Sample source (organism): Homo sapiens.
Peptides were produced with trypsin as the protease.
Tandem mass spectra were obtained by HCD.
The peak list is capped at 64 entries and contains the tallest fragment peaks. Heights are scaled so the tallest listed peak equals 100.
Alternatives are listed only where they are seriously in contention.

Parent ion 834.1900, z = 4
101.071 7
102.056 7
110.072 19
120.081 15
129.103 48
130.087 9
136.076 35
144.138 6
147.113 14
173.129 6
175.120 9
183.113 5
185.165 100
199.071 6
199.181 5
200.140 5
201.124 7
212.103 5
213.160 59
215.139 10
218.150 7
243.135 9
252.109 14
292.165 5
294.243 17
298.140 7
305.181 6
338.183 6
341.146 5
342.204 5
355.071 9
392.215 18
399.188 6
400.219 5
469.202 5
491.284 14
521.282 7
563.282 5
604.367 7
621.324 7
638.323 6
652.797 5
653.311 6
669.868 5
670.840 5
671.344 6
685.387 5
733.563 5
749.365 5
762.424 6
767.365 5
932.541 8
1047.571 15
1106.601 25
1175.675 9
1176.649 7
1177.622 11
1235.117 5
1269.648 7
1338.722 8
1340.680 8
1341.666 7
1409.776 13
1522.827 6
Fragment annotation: 185.165 [a2], 213.160 [b2], 129.103 [y1-H2O], 136.076 [Y immonium], 110.072 [H immonium], 392.215 [y4], 1047.571 [y10], 252.109 [int. HN], 147.113 [y1], 491.284 [y5], 1409.776 [y13], 1177.622 [y21++], 215.139 [int. LE-CO], 1175.675 [y11], 130.087 [y1-NH3], 243.135 [int. LE], 1338.722 [y12], 932.541 [y9], 101.071 [Q immonium], 218.150 [y2], 102.056 [E immonium], 604.367 [y6], 201.124 [y2-NH3], 305.181 [y3], 338.183 [int. TVH], 200.140 [y2-H2O], 212.103 [int. NP], 669.868 [y12++], 341.146 [int. NPE], 292.165 [int. YK], 342.204 [b3], 469.202 [int. PENQ]
Top hit: VLESVTVHNPENQSYLIAYKDSQLIVSSAK selected as M+1 - 80%; VLESVTVHN[+0.9840]PENQSYLIAYKDSQLIVSSAK - 5%
The 1 Da shift has two readings: isotope or deamidation.
Source protein: Wings apart-like protein homolog (WAPL, Q7Z5K2)
Precursor neutral mass: 3332.731 Da (M+1 peak)